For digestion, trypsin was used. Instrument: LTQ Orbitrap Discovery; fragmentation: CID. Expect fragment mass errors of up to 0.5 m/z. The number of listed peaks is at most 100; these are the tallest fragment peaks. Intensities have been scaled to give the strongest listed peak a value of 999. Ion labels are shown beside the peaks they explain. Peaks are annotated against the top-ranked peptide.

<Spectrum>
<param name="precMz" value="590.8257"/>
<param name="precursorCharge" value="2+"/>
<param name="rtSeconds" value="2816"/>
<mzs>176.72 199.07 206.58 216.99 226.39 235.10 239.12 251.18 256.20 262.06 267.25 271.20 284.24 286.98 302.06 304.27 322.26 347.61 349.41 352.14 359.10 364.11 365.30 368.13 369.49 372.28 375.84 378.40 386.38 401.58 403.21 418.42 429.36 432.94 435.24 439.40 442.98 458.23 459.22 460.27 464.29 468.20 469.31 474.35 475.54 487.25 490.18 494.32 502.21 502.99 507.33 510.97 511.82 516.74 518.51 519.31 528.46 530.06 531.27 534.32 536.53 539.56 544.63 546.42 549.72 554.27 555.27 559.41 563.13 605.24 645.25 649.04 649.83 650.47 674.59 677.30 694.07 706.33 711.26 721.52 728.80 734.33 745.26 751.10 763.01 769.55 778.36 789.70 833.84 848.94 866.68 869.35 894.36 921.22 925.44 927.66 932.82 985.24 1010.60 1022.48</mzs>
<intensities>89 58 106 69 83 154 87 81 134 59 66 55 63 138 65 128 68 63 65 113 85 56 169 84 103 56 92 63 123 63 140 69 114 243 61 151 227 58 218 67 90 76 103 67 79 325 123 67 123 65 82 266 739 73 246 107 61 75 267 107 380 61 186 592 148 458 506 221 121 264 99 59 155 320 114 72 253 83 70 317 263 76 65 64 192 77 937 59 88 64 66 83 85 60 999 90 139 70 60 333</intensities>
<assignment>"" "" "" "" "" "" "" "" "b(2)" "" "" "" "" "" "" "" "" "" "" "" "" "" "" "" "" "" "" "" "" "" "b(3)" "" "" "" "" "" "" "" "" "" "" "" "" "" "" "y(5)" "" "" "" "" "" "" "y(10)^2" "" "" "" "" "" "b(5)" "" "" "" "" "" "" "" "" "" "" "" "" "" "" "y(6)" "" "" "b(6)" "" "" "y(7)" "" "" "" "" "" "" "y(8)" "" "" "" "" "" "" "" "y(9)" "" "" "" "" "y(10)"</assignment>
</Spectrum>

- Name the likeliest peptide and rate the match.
  1) [+57.0215]-TPFGAYGGLLK - 0.85
2) something else - 0.15

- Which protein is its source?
  3-ketoacyl-CoA thiolase, mitochondrial (Acaa2, Q8BWT1), residues 15 to 25.

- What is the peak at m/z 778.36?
  Identity of m/z 778.36: y(8) - the last 8 residues (GAYGGLLK), charge 1+.

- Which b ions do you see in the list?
  b2, b3, b5 and b6.